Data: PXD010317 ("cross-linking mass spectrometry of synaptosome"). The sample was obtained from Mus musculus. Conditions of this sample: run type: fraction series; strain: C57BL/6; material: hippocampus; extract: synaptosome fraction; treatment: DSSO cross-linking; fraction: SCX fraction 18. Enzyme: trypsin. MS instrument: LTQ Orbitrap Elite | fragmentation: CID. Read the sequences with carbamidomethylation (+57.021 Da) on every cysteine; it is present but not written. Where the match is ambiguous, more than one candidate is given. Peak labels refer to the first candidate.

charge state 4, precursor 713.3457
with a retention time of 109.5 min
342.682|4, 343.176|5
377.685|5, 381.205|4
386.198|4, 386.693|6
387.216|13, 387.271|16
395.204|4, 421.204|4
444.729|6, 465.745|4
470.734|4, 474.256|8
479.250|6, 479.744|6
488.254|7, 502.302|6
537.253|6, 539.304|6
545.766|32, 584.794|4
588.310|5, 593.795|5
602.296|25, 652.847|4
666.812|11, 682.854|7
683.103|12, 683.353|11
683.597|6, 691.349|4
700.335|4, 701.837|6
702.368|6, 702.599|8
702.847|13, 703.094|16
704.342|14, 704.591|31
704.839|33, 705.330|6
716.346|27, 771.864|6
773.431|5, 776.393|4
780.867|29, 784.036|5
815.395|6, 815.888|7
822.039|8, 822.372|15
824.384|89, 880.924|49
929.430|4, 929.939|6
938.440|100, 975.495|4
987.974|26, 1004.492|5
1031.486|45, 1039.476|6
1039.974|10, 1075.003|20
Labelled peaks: 387.27 is y3+ | 502.30 is y4+ | 773.43 is y6+ | 387.22 is y6++ | 444.73 is y7++ | 602.30 is y9++ | 666.81 is y10++ | 716.35 is y11++ | 780.87 is y12++ | 824.38 is y13++ | 880.92 is y14++ | 938.44 is y15++ | 987.97 is y16++ | 1031.49 is y17++ | 1075.00 is y18++ | 539.30 is b4+ | 702.37 is b5+ | 395.20 is b6++ | 975.50 is b8+ | 488.25 is b8++ | 545.77 is b9++ | 1039.48 is b17++ | 822.04 is b20+++ | 771.86 is y12-H2O++ | 929.43 is y15-H2O++ | 342.68 is b5-H2O++ | 343.18 is b5-NH3++ | 386.20 is b6-H2O++ | 386.69 is b6-NH3++ | 479.25 is b8-H2O++ | 479.74 is b8-NH3++ | 537.25 is b9-NH3++ | 593.80 is b10-NH3++ | 701.84 is b12-NH3++ | 815.40 is b14-H2O++ | 815.89 is b14-NH3++ | 822.37 is b20+++ 13C | 929.94 is y15-H2O++ 13C | 1039.97 is b17++ 13C
Possible identities: {"[Carbamyl]-RKPNYSSVDLSEVEWEDRDDVLR": "tentative", "RK[Carbamyl]PNYSSVDLSEVEWEDRDDVLR": "speculative"}
The peaks do not settle the modification site.
Observed mass: 2849.354 Da